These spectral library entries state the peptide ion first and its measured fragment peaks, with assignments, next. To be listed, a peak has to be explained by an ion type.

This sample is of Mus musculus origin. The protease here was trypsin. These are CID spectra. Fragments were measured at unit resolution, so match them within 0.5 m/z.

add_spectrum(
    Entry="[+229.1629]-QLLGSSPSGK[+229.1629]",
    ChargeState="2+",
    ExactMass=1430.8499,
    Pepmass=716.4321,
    peakList={358.1: (147, "b1 or y1-18"), 471.2: (241, "b2"), 584.2: (359, "b3"), 617.3: (359, "y4"), 623.4: (129, "b4-18"), 641.4: (100, "b4"), 704.5: (356, "y5"), 707.4: (1000, "parent-18^2+"), 710.2: (502, "b5-18"), 728.1: (136, "b5"), 791.2: (127, "y6"), 797.1: (70, "b6-18"), 815.3: (206, "b6"), 848.2: (393, "y7"), 961.2: (192, "y8"), 1074.3: (208, "y9")}
)
Confidence: 99%